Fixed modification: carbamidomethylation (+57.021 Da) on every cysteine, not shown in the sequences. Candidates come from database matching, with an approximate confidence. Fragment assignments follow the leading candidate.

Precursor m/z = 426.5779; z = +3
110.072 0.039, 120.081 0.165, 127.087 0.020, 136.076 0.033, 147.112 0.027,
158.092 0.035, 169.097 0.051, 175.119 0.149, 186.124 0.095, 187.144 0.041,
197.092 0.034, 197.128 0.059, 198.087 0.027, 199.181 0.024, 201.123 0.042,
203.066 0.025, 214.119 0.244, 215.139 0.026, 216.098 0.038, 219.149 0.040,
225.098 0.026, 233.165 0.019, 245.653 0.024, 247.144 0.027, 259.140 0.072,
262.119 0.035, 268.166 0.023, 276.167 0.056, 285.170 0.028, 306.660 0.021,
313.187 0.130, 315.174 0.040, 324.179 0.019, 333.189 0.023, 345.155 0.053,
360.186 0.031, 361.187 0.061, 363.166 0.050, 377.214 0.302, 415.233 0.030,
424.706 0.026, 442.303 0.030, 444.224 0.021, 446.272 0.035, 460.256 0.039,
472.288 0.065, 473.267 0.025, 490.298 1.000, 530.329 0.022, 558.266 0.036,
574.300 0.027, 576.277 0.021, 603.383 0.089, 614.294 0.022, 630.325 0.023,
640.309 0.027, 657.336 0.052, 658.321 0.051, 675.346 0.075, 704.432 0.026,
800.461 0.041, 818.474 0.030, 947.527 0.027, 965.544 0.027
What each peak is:
175.119  y1
276.167  y2
377.214  y3
490.298  y4
245.653  y4^2
603.383  y5
704.432  y6
818.474  y7
965.544  y8
214.119  b2
313.187  b3
460.256  b4
574.300  b5
675.346  b6
158.092  y1-NH3
259.140  y2-NH3
360.186  y3-NH3
472.288  y4-H2O
473.267  y4-NH3
800.461  y7-H2O
947.527  y8-H2O
197.092  b2-NH3
657.336  b6-H2O
658.321  b6-NH3
186.124  a2
187.144  int TI-CO
197.128  int TI-H2O
198.087  int NT-H2O
215.139  int TI
216.098  int NT
219.149  int VF-CO
247.144  int VF
262.119  int FN
345.155  int FNT-H2O
361.187  int NVF
363.166  int FNT
120.081  imm(F)
Best match: VNVFNTILTTR (near certain)
Formula: C57H96N16O17; Bonds covered: 9 of 10; From protein: Annexin A1 (ANXA1, P04083); Position in protein: 218-228; Organism: Homo sapiens; Precursor neutral mass: 1276.712 Da; Stretches of unproven order: V1-N2

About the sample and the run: The material is from Homo sapiens. Experimental condition: material: saliva; clinical group: healthy; fraction: 4. Tandem mass spectra were obtained by HCD.